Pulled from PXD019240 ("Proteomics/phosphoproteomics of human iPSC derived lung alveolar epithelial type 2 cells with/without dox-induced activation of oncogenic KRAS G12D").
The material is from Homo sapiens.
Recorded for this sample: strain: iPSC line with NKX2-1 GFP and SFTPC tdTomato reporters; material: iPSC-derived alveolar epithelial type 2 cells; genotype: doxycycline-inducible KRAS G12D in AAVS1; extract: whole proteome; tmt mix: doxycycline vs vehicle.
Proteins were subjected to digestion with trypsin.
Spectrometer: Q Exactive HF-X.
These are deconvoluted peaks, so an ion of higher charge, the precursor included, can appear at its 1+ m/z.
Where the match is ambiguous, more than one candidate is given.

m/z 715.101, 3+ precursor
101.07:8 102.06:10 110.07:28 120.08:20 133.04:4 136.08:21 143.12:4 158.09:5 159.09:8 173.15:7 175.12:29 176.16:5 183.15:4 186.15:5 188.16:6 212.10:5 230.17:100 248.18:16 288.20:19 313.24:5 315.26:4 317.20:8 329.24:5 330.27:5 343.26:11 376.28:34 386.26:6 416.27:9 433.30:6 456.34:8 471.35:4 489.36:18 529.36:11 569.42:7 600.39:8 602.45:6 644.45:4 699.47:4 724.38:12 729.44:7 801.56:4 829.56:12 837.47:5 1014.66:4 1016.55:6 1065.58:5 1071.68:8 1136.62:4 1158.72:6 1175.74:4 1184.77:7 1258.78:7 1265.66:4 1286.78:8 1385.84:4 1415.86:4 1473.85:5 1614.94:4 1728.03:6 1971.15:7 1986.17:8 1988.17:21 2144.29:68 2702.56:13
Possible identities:
#1 [+229.1629]-SVLAETEGILQK[+229.1629]LQR: good, 90%
Calculated mass: 2142.2778 Da
Cleavages seen: 10 of 14
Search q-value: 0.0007
Measured neutral mass: 2142.281 Da
Residues whose order the peaks leave open: T6-E7, L10-K12, L13-Q14
Marked peaks:
101.07  Imm-Q
102.06  Imm-E
158.09  y1-NH3
175.12  y1
230.17  cleaved tag
317.20  b1
416.27  b2
529.36  b3
600.39  b4
729.44  b5
1014.66  y6
1016.55  b8
1184.77  y8
1614.94  y12
1728.03  b12